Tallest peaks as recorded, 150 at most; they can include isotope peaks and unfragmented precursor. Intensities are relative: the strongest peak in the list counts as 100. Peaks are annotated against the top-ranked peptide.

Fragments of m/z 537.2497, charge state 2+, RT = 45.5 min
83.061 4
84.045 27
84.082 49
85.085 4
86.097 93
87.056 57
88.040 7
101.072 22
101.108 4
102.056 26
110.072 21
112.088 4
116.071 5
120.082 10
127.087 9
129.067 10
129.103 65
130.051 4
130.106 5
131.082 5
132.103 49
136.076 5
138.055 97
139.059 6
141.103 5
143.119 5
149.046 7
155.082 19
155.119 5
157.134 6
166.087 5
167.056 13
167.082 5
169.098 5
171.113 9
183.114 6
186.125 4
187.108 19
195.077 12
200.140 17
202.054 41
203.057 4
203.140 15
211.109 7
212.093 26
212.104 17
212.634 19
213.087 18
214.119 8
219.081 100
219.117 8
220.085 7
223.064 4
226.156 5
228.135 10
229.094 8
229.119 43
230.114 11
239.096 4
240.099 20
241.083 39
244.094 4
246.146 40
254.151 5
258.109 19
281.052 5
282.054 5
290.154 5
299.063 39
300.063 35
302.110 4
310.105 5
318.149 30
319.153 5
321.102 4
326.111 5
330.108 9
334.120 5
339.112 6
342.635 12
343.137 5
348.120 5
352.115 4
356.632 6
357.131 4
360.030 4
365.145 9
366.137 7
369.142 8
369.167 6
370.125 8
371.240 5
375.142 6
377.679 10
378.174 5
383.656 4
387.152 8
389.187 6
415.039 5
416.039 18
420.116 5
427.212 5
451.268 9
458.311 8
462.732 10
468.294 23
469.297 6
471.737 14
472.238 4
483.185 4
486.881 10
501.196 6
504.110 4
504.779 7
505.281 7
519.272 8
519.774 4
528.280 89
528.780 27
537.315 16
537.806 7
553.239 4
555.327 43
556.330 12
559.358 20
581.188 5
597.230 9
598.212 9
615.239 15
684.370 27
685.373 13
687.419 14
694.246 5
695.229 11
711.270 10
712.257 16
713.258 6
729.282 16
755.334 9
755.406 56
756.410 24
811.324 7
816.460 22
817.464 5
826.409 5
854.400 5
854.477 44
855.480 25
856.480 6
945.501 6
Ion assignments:
mz,ion
84.05,immonium E-H2O
86.10,immonium L/I
87.06,immonium N
101.07,a1
102.06,immonium E
132.10,y1
228.14,y2-H2O
229.12,y2-NH3
230.11,a2
240.10,b2-H2O
241.08,b2-NH3
246.15,y2
258.11,b2
343.14,int. NNN
369.14,b3-H2O
370.13,b3-NH3
387.15,b3
483.19,b4-H2O
501.20,b4
597.23,b5-H2O
598.21,b5-NH3
615.24,b5
711.27,b6-H2O
712.26,b6-NH3
713.26,b6-NH3 M+1
729.28,b6
811.32,b7-NH3
Ranking:
1. QEENNNVNL, probability 0.99
Mods: none
Formula: C42H68N14O19
Theoretical neutral mass: 1072.4785 Da
Error: +5.9 ppm
Explained intensity: 26%
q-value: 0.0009
Protein: RecQ-mediated genome instability protein 1 (RMI1, Q9H9A7)
Residues: 35-43
Measured neutral mass: 1072.485 Da
Residues the ladder does not order: Q1-E2

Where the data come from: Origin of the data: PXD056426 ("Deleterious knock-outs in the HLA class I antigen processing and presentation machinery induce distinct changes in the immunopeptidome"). Sample origin: Homo sapiens. Recorded for this sample: strain: HAP1; material: cultured cells; extract: HLA class I immunopeptides (W6/32 immunoprecipitation). The samples were not digested with a protease. Run on Q Exactive HF, fragmented with HCD.